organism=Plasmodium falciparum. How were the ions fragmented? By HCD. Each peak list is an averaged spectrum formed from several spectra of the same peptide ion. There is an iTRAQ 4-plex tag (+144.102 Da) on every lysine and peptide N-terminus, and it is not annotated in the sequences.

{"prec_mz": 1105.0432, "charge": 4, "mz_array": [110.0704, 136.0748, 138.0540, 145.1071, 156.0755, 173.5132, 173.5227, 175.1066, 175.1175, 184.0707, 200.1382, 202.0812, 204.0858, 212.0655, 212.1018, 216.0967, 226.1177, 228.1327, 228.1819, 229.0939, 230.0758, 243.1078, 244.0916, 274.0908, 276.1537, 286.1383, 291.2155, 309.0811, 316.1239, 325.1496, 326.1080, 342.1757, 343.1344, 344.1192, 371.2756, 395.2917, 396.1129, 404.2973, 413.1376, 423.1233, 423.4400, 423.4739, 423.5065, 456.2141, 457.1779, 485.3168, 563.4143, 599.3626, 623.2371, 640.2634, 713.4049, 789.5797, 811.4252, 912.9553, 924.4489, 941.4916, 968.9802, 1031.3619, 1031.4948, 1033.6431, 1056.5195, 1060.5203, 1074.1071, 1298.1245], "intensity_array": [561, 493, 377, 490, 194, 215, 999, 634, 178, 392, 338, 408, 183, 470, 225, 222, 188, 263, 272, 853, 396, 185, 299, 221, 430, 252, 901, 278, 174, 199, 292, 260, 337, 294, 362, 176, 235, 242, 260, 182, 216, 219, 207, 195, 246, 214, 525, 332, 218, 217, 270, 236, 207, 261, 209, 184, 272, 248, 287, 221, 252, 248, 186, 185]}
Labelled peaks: 291.22: y1 +K, 563.41: y2 +K, 789.58: y4 +LI, 395.29: y4 2+, 1033.64: y6 +ED, 811.43: y11 2+, 968.98: y14 2+ +NSN, 371.28: b2 +II, 485.32: b3 +N, 599.36: b4 +N, 713.40: b5 +N, 941.49: b7 +NN, 924.45: b7-NH3, 316.12: int NSN, 342.18: int INN, 343.13: int NNN, 456.21: int INNN, 457.18: int NNNN, 145.11: cleaved tag
Peptide candidates:
1. IINNNNNNINSNNNINSNNNINSNNNMNDEDLIKK | high
Chemical formula: C169[13C]9H294N59[15N]3O67S | Calculated mass: 4416.1438 Da | Explained intensity: 29% | Cleavages seen: 11 of 34 | From protein: MATH and LRR domain-containing protein PFE0570w (PFE0570w, Q8I3Z1) | Taxon: Plasmodium falciparum | Order not shown by the fragments: I1-I2, N8-I21, N22-N24, N25-D29, E30-D31